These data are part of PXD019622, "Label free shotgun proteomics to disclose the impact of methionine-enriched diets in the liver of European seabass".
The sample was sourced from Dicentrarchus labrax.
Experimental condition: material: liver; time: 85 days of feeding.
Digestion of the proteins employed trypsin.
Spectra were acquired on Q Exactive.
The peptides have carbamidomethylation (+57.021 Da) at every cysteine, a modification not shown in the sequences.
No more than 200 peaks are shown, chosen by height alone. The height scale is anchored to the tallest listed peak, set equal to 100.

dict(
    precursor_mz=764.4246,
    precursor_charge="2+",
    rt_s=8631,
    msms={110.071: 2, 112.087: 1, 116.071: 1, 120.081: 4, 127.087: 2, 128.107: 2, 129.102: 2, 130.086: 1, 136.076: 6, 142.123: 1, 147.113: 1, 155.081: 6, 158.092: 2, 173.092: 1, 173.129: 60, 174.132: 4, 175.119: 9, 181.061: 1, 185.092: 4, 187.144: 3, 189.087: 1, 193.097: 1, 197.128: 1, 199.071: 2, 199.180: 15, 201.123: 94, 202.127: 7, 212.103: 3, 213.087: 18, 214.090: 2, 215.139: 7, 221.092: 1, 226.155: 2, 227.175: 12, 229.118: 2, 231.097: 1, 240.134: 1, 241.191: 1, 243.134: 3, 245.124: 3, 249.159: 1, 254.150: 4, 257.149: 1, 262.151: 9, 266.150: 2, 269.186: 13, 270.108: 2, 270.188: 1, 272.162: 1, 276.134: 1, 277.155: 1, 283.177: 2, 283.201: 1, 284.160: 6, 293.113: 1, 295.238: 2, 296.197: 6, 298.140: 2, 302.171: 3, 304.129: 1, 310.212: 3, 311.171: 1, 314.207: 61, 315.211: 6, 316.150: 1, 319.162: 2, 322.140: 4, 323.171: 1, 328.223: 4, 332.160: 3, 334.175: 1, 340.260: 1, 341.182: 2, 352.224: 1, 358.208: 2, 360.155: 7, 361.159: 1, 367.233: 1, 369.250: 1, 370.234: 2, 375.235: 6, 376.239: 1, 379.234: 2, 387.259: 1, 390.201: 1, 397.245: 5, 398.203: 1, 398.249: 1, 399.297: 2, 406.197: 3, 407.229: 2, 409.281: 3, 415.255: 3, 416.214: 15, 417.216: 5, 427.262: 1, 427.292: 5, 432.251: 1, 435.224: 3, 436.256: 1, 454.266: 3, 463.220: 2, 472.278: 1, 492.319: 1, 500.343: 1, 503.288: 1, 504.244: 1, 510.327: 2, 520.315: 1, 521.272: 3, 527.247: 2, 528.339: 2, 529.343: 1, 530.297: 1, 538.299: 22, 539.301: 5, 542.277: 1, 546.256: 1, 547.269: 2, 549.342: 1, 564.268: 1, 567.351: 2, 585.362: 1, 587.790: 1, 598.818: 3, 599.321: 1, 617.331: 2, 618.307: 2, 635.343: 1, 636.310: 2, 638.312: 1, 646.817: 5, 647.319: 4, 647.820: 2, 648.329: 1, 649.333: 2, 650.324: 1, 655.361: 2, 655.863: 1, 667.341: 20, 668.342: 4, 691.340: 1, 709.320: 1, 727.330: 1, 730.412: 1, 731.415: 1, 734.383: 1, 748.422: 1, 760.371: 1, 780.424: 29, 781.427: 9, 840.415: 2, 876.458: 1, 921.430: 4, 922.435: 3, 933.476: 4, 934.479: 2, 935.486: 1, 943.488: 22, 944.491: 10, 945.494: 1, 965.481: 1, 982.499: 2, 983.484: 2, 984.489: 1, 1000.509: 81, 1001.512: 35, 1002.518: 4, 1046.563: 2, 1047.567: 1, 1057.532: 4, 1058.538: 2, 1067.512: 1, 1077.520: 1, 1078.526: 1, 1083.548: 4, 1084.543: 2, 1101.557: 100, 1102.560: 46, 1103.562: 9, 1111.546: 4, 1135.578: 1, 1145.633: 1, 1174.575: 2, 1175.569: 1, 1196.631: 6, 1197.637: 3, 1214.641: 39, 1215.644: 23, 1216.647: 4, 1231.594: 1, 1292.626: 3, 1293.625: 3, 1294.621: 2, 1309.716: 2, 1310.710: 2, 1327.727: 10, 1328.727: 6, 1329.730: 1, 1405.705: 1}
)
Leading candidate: SLLLTGYLEYLSR (confident)
Explained intensity: 78% | Cleavages seen: 11 of 12 | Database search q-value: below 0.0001
Peaks accounted for:
m/z 1101.56: y9+
m/z 201.12: b2+
m/z 1000.51: y8+
m/z 314.21: b3+
m/z 173.13: a2+
m/z 1102.56: y9+ M+1
m/z 1214.64: y10+
m/z 1001.51: y8+ M+1
m/z 780.42: y6+
m/z 1215.64: y10+ M+1
m/z 943.49: y7+
m/z 538.30: y4+
m/z 667.34: y5+
m/z 199.18: internal-LL-CO
m/z 227.18: internal-LL
m/z 1327.73: y11+
m/z 944.49: y7+ M+1
m/z 175.12: y1+
m/z 781.43: y6+ M+1
m/z 262.15: y2+
m/z 1103.56: y9+ M+2
m/z 202.13: b2+ M+1
m/z 215.14: internal-LT
m/z 296.20: b3-H2O+
m/z 1328.73: y11+ M+1
m/z 136.08: imm. Y
m/z 315.21: b3+ M+1
m/z 375.24: y3+
m/z 1196.63: y10-H2O+
m/z 427.29: b4+
m/z 539.30: y4+ M+1
m/z 1002.52: y8+ M+2
m/z 328.22: internal-LLT
m/z 1216.65: y10+ M+2
m/z 668.34: y5+ M+1
m/z 1083.55: y9-H2O+
m/z 174.13: a2+ M+1
m/z 322.14: internal-TGY
m/z 254.15: internal-LTG-H2O
m/z 187.14: internal-LT-CO
m/z 1197.64: y10-H2O+ M+1
m/z 310.21: internal-LLT-H2O
m/z 521.27: y4-NH3+
m/z 245.12: y2-NH3+
m/z 435.22: internal-LTGY
m/z 598.82: y10-H2O++
m/z 409.28: b4-H2O+
m/z 243.13: internal-LE
m/z 406.20: internal-YLE
m/z 510.33: b5-H2O+
m/z 528.34: b5+
m/z 1084.54: y9-H2O+ M+1
m/z 655.36: y11-H2O++
m/z 982.50: y8-H2O+
m/z 399.30: a4+
m/z 983.48: y8-NH3+
m/z 358.21: y3-NH3+
m/z 1309.72: y11-H2O+
m/z 567.35: b6-H2O+
m/z 649.33: y5-H2O+
m/z 463.22: internal-GYLE
m/z 158.09: y1-NH3+
m/z 1310.71: y11-H2O+ M+1
m/z 655.86: y11-H2O++ M+1
m/z 730.41: b7-H2O+
m/z 500.34: a5+
m/z 277.16: internal-YL
m/z 272.16: internal-LTG
m/z 585.36: b6+
m/z 1329.73: y11+ M+2
m/z 197.13: internal-LT-H2O
m/z 542.28: y9-H2O++
m/z 748.42: b7+
m/z 731.42: b7-H2O+ M+1
m/z 376.24: y3+ M+1
m/z 221.09: internal-GY
m/z 304.13: internal-TGY-H2O
m/z 984.49: y8-NH3+ M+1
m/z 945.49: y7+ M+2
m/z 293.11: internal-EY
m/z 334.18: internal-GYL
m/z 529.34: b5+ M+1
m/z 193.10: internal-GY-CO
m/z 340.26: internal-LLL
m/z 599.32: y10-H2O++ M+1
m/z 112.09: imm. R-NH3
m/z 249.16: internal-YL-CO